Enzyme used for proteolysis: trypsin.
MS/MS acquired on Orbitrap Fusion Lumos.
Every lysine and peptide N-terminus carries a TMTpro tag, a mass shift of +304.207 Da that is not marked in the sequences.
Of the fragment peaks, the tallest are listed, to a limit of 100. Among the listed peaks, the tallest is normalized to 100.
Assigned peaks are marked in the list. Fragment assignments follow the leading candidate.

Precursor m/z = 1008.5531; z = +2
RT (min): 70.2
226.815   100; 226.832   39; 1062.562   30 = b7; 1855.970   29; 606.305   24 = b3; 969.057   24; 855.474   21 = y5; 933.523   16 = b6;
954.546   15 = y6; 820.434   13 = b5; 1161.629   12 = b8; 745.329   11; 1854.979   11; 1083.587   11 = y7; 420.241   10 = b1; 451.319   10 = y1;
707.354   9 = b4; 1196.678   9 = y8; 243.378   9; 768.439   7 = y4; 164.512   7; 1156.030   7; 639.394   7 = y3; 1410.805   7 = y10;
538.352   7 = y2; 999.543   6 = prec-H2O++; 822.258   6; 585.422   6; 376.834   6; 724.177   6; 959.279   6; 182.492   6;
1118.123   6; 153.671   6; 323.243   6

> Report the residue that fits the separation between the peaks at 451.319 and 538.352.
Delta = 87.033; match: serine (S) (residue mass 87.032).

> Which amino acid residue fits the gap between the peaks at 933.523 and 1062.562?
The observed gap, 129.039, agrees with the residue mass of glutamate (E), 129.043.

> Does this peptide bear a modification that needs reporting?
Negative.

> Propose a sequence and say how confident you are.
DADTLLEVSETSK (confidence 0.99)

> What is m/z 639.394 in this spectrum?
You are looking at y3 at m/z 639.394, which corresponds to the last 3 residues (TSK), charge 1+.

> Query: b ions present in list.
b1, b3, b4, b5, b6, b7 and b8.

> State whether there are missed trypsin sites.
Missed cleavages: none.

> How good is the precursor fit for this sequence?
m/z (calc) = 1008.5533; error = -0.2 ppm.